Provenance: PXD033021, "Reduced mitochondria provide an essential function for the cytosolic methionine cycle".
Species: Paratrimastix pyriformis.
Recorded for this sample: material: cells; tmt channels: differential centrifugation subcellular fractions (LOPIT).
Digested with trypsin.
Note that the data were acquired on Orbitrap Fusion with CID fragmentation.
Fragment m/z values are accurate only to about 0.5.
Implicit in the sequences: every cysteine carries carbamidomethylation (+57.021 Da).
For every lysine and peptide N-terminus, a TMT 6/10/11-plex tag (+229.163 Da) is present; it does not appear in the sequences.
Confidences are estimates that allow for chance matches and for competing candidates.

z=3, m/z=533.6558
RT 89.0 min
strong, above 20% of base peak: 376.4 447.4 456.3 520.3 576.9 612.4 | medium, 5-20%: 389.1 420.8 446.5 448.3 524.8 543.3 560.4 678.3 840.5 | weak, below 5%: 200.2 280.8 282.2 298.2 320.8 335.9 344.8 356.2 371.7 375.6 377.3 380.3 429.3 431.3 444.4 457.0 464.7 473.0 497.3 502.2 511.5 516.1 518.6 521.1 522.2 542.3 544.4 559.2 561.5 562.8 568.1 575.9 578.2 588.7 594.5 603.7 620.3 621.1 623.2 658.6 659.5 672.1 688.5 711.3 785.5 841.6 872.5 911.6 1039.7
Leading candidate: EALPAEAQIAK
ID confidence: very strong, 99%
Not ruled out: none
Mods: only the fixed ones | Elemental formula: C66[13C]8H125N15[15N]2O21 | Monoisotopic mass: 1597.9445 Da | Precursor mass error: +0.7 ppm | Matched intensity: 69% | Backbone bonds with an ion: 8 of 10 | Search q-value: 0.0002 | Species: Paratrimastix pyriformis | Residues whose order the peaks leave open: A2-L3, P4-A5
Peak identities: {"b9(2+)": 576.9, "y2": 447.4, "b10(2+)": 612.4, "b7(2+)": 456.3, "y1": 376.4, "y3": 560.4, "b6(2+)": 420.8, "b6": 840.5, "b3": 543.3, "y2 isotope": 448.3, "b7": 911.6, "b8-H2O(2+)": 511.5, "y4": 688.5, "b8": 1039.7, "b5": 711.3, "y4(2+)": 344.8, "y10(2+)": 621.1, "y1 isotope": 377.3, "y5(2+)": 380.3, "y3 isotope": 561.5, "b6 isotope": 841.6, "b3 isotope": 544.4}